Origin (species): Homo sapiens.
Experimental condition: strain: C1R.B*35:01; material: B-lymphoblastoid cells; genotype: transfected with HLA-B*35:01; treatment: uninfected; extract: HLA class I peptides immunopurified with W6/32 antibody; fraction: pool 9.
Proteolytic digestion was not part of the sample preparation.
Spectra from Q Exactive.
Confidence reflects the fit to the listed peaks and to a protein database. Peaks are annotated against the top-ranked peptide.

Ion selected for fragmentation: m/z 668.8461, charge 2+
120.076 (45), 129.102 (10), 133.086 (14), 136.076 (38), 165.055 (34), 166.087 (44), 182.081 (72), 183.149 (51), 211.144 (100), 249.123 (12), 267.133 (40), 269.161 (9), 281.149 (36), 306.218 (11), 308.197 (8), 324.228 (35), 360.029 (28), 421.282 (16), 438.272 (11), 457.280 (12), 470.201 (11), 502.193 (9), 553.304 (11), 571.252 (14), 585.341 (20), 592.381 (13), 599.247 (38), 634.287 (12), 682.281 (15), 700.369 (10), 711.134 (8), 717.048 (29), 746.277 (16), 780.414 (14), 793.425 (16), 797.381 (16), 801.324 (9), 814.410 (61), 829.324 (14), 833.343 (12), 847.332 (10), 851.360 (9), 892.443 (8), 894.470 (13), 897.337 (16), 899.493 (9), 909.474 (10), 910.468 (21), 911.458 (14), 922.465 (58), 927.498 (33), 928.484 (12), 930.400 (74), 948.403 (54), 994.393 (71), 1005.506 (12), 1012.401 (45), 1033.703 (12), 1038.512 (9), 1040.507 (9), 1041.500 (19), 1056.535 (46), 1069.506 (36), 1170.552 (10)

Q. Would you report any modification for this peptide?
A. Nope.

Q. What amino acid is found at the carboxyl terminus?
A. That is tyrosine (Y).

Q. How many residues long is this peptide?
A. The peptide is 11 residues long.

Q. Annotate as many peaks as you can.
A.
y1 +Y 182.081
y2 +V 281.149
b4 457.280
b5 +Q 585.341
b6 +D 700.369
b7 +N 814.410
b8 +L 927.498
b9 +E 1056.535
b7-NH3 797.381
b8-H2O 909.474
b8-NH3 910.468
a8 899.493
int(PVLQ) 438.272
imm Y 136.076

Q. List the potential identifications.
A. FPVLQDNLEVY [99%]